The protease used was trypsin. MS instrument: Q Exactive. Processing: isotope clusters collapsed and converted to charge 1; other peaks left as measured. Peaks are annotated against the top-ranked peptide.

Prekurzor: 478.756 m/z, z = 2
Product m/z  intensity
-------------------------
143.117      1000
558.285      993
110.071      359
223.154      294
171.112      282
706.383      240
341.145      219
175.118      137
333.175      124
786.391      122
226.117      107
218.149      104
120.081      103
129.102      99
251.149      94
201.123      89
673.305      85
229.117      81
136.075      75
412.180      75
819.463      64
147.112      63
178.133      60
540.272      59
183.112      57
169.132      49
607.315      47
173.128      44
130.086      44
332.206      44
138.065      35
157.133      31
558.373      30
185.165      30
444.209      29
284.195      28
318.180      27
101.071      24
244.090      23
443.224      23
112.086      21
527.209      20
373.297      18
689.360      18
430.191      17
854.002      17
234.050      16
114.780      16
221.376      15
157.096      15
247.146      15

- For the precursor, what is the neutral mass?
  955.497 Da, which is the difference m/z − 1.00728 multiplied by 2.

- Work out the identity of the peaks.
  147.112	y1 +K
218.149	y2 +A
333.175	y3 +D
558.285	y5 +PQ
786.391	y7 +LD
171.112	b2 +GI
284.195	b3 +L
129.102	y1-H2O
130.086	y1-NH3
201.123	y2-NH3
443.224	y4-H2O
444.209	y4-NH3
540.272	y5-H2O
143.117	a2
226.117	PQ internal
229.117	LD internal
244.090	QD internal
341.145	DPQ internal
412.180	PQDA internal
101.071	Imm-Q

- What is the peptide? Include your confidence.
  GILDPQDAK
Probability: 99%

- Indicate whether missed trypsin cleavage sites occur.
  It has none.